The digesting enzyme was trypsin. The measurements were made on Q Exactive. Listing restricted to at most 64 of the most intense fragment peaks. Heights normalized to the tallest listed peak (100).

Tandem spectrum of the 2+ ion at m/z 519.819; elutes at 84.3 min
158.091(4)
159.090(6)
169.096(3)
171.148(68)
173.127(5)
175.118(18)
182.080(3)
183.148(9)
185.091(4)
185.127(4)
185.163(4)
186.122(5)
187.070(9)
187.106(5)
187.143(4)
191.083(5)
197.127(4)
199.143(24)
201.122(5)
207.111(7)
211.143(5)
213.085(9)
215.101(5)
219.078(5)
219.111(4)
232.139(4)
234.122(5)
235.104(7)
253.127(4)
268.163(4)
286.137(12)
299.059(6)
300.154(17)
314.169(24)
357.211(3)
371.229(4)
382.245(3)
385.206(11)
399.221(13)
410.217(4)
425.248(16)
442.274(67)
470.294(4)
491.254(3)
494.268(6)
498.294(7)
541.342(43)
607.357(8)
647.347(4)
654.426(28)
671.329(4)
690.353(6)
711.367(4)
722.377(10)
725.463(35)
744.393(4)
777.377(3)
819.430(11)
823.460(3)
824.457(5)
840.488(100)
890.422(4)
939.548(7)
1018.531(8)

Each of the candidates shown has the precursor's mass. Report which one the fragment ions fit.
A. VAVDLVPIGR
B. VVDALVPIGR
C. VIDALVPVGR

VVDALVPIGR, candidate B.

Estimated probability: 99%
Annotation:
158.09 y1-NH3
171.15 a2
175.12 y1
183.15 internal PI-CO
185.13 internal AL
187.07 internal DA
187.11 internal VD-CO
197.13 internal VP
199.14 b2
211.14 internal PI
215.10 internal VD
232.14 y2
268.16 internal PIG
286.14 internal VDA
300.15 internal DAL
314.17 b3
357.21 a4
385.21 b4
399.22 internal VDAL
425.25 y4-NH3
442.27 y4
470.29 a5
498.29 b5
541.34 y5
654.43 y6
725.46 y7
823.46 y8-NH3
840.49 y8
939.55 y9